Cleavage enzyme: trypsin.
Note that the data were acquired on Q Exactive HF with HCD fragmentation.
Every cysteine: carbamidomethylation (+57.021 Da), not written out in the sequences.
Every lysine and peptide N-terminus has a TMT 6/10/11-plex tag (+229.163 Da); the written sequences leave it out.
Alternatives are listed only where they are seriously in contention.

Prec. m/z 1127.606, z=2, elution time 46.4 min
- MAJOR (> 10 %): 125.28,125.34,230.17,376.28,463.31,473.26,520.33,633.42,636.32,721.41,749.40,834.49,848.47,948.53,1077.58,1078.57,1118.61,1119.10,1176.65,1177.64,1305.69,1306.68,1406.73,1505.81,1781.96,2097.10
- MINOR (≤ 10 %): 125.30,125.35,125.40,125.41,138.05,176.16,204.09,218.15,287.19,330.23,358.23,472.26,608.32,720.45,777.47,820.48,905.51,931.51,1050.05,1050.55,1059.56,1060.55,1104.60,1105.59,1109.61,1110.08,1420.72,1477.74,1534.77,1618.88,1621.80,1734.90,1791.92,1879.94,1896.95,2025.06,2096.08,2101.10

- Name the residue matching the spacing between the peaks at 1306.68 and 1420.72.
  The spacing comes out at 114.04. That corresponds to asparagine (N), residue mass 114.04.

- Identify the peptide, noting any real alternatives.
  GADYLVTEVENGGSLGSK
How sure: high, 99%

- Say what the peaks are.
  {"whole tag": 230.17, "b1": 287.19, "a2": 330.23, "b2": 358.23, "y1": 376.28, "y2": 463.31, "b3": 473.26, "y3": 520.33, "a4": 608.32, "y4": 633.42, "b4": 636.32, "y5": 720.45, "a5": 721.41, "b5": 749.40, "y6": 777.47, "a6": 820.48, "y7": 834.49, "b6": 848.47, "b7-H2O": 931.51, "y8": 948.53, "y9-H2O": 1059.56, "b8-H2O": 1060.55, "y9": 1077.58, "b8": 1078.57, "precursor-H2O(2+)": 1118.61, "precursor-NH3(2+)": 1119.10, "y10": 1176.65, "b9": 1177.64, "y11": 1305.69, "b10": 1306.68, "y12": 1406.73, "b11": 1420.72, "b12": 1477.74, "y13": 1505.81, "b13": 1534.77, "y14": 1618.88, "b14": 1621.80, "y15": 1781.96, "b16": 1791.92, "y16-NH3": 1879.94}

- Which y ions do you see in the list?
  y1, y2, y3, y4, y5, y6, y7, y8, y9, y10, y11, y12, y13, y14 and y15.